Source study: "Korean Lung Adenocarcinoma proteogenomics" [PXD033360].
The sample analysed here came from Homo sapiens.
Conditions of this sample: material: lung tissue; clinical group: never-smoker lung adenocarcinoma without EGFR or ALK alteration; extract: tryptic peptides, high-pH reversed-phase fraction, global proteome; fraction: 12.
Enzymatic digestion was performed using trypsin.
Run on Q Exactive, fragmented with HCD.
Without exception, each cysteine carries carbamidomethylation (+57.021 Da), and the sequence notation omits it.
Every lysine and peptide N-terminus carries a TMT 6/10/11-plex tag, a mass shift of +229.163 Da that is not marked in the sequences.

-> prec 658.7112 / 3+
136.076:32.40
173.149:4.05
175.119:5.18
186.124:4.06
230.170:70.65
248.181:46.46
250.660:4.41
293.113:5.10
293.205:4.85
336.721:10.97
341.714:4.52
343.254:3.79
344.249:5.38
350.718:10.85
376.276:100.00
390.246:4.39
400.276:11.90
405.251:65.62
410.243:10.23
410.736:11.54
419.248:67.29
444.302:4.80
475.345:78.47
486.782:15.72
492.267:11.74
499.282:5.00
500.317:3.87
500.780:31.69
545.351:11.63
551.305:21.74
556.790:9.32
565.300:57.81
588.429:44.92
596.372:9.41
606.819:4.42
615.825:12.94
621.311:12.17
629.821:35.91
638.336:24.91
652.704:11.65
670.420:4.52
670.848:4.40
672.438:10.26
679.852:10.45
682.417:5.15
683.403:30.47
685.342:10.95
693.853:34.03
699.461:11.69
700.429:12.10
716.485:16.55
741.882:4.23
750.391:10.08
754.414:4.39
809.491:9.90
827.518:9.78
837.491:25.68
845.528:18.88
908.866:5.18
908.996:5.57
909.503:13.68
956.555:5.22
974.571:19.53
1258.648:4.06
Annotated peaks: 376.28 (y1 +K); 475.35 (y2 +V); 588.43 (y3 +L); 716.49 (y4 +Q); 845.53 (y5 +E); 974.57 (y6 +E); 500.32 (b2 +RN); 250.66 (b2^2); 700.43 (b4 +IS); 350.72 (b4^2); 837.49 (b5 +H); 419.25 (b5^2); 500.78 (b6^2 +Y); 565.30 (b7^2 +E); 1258.65 (b8 +E); 629.82 (b8^2); 693.85 (b9^2 +Q); 750.39 (b10^2 +L); 699.46 (y4-NH3); 827.52 (y5-H2O); 956.56 (y6-H2O); 596.37 (b3-NH3); 682.42 (b4-H2O); 683.40 (b4-NH3); 341.71 (b4-H2O^2); 410.24 (b5-H2O^2); 410.74 (b5-NH3^2); 492.27 (b6-NH3^2); 556.79 (b7-NH3^2); 621.31 (b8-NH3^2); 685.34 (b9-NH3^2); 741.88 (b10-NH3^2); 672.44 (a4); 809.49 (a5); 652.70 (prec-H2O^3); 293.11 (internal YE); 136.08 (Imm-Y); 230.17 (cleaved tag)
Peptide call: RNISHYEEQLVK (confident)
Mods: only the fixed ones
Chemical formula: C82[13C]8H146N22[15N]2O25
Monoisotopic mass: 1973.1100 Da
Precursor mass error: +0.9 ppm
Intensity explained: 73%
Backbone bonds with an ion: 9 of 11
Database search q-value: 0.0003
Protein match: cAMP-dependent protein kinase type II-alpha regulatory subunit (PRKAR2A, P13861)
Organism: Homo sapiens
Precursor neutral mass: 1973.112 Da